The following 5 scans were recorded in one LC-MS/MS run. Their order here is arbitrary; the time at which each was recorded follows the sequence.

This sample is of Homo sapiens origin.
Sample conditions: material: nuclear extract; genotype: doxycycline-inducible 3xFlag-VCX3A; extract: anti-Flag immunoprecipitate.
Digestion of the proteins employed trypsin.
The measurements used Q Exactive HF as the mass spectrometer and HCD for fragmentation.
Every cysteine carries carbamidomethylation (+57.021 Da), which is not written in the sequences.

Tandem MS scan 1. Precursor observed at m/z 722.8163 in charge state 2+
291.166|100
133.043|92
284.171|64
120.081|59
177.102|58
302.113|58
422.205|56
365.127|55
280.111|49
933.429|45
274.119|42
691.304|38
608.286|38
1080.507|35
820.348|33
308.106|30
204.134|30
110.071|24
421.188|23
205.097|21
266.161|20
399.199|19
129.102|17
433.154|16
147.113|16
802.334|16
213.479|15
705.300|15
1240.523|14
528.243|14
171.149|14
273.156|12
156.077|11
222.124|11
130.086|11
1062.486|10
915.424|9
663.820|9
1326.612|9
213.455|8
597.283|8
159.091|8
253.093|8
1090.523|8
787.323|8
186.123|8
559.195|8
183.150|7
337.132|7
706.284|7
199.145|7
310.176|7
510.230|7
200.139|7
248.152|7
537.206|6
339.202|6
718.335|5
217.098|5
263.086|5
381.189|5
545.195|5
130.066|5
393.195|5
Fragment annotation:
y1 +K 147.113
y2 +H 284.171
y3 +D 399.199
y4 +E 528.243
y5 +Y 691.304
y6 +E 820.348
y7 +L 933.429
y8 +F 1080.507
y9 +C 1240.523
b2 +GF 205.097
b3 +C 365.127
y1-H2O 129.102
y1-NH3 130.086
y2-H2O 266.161
y3-H2O 381.189
y4-H2O 510.230
y6-H2O 802.334
y7-H2O 915.424
y8-H2O 1062.486
a2 177.102
a3 337.132
int DH 253.093
int FC-CO 280.111
int FC 308.106
int CFL 421.188
int YEDH 545.195
imm(H) 110.071
imm(F) 120.081
imm(C(cam)) 133.043
Potential peptides:
* GFCFLEYEDHK (firm)
Elution time: 37.8 minutes

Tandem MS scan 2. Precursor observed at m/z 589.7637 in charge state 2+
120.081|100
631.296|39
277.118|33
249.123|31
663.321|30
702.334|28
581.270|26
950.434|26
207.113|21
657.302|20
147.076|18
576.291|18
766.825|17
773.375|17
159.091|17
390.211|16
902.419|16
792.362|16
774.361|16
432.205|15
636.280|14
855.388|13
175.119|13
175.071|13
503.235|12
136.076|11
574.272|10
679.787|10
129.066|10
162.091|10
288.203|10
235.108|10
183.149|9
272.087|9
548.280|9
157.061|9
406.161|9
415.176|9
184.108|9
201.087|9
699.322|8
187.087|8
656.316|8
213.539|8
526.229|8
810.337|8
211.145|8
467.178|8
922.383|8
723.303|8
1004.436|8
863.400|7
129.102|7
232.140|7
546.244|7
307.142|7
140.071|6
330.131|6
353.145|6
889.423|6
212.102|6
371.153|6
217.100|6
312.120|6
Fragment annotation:
y1 +R 175.119
y3 +PC 432.205
y4 +A 503.235
y5 +A 574.272
y6 +G 631.296
y7 +A 702.334
y8 +A 773.375
y9 +E 902.419
b2 +FE 277.118
b3 +E 406.161
y3-NH3 415.176
a2 249.123
int EEA-H2O 312.120
int EEA 330.131
imm(F) 120.081
Potential peptides:
* FEEAAGAAPCR (good)
Elution time: 17.1 minutes

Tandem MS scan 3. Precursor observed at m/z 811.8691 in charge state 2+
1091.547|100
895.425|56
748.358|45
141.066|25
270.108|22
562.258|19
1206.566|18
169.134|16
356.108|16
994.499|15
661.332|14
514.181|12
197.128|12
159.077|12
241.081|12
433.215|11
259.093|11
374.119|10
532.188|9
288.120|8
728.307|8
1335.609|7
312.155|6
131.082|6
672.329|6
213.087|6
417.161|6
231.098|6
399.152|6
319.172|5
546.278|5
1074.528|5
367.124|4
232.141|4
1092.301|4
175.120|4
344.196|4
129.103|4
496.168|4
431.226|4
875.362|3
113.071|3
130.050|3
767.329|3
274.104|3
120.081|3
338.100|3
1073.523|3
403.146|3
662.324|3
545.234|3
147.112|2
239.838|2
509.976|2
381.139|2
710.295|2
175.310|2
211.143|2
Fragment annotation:
y1 +R 175.120
y2 +G 232.141
y3 +S 319.172
y4 +N 433.215
y5 +E 562.258
y6 +V 661.332
y7 +S 748.358
y8 +F 895.425
y9 +V 994.499
y10 +P 1091.547
y10++ 546.278
y11 +D 1206.566
y12 +E 1335.609
b2 +GT 159.077
b3 +E 288.120
b4 +E 417.161
b5 +D 532.188
b7 +PV 728.307
y5-NH3 545.234
y10-NH3 1074.528
b2-H2O 141.066
b3-H2O 270.108
b4-H2O 399.152
b5-H2O 514.181
b7-H2O 710.295
a2 131.082
int PV-CO 169.134
int PV 197.128
int DP 213.087
int TE 231.098
int EE-H2O 241.081
int EE 259.093
int DPV 312.155
int PVF 344.196
int EED-H2O 356.108
int EED 374.119
int PVFS 431.226
imm(F) 120.081
Potential peptides:
* GTEEDPVFSVENSGR (firm)
Elution time: 31.1 minutes

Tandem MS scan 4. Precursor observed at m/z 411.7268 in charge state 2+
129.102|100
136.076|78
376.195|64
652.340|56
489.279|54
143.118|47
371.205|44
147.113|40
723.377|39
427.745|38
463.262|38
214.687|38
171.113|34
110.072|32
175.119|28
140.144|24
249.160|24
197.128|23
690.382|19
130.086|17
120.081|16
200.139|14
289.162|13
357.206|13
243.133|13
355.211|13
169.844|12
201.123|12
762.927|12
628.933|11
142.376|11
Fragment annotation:
y1 +R 175.119
y3 +GG 289.162
y4 +S 376.195
y5 +L 489.279
y6 +Y 652.340
y7 +A 723.377
b2 +VA 171.113
a2 143.118
int LS 201.123
imm(Y) 136.076
Potential peptides:
* VAYLSGGR (firm)
Elution time: 18.5 minutes

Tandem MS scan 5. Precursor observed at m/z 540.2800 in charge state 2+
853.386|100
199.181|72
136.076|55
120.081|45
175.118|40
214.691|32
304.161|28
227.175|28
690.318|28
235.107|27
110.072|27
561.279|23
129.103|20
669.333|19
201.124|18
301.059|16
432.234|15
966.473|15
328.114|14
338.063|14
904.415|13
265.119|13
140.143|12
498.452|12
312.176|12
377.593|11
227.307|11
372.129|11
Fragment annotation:
y1 +R 175.118
y3 +WA 432.234
y4 +E 561.279
y5 +E 690.318
y6 +Y 853.386
y7 +L 966.473
b2 +LL 227.175
a2 199.181
imm(Y) 136.076
Potential peptides:
* LLYEEWAR (firm)
Elution time: 36.6 minutes